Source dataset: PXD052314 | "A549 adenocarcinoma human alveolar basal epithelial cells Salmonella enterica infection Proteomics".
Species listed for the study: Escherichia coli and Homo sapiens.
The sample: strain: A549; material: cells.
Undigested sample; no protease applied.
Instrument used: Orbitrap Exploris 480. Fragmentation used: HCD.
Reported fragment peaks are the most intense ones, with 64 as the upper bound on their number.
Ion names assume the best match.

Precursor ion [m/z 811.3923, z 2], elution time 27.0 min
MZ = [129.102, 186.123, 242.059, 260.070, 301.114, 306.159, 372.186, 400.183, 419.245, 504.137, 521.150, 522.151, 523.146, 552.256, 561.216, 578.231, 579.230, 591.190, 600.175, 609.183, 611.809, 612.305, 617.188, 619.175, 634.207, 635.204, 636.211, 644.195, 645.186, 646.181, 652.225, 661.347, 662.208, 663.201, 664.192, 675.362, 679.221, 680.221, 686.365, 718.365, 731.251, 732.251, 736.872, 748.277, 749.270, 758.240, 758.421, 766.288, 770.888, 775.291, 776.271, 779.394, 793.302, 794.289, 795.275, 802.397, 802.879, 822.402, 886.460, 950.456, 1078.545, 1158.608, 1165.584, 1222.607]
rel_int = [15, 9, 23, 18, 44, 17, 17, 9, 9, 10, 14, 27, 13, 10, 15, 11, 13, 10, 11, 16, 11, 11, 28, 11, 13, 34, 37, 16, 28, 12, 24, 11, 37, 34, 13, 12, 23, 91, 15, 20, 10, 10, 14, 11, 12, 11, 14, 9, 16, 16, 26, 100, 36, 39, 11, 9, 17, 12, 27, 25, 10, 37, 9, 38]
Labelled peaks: b3 at 301.114, y2 at 306.159, a4 at 372.186, b4 at 400.183, y3 at 419.245, y10²⁺ at 611.809, y10²⁺ 13C at 612.305, y11²⁺ at 661.347, y5 at 675.362, y12-CH4SO²⁺ at 686.365, y12²⁺ at 718.365, b13²⁺ at 736.872, prec-CH4SO²⁺ at 779.394, prec-H2O²⁺ at 802.397, prec-NH3²⁺ at 802.879, y6 at 822.402, y7-CH4SO at 886.460, y7 at 950.456, y8 at 1078.545, y10-CH4SO at 1158.608, y9 at 1165.584, y10 at 1222.607
Call: ADNVGSKQM[Oxidation]QQIRM (prob. 0.99)
Mods: oxidation on M9
Molecular formula: C64H112N22O23S2
Intensity explained: 36%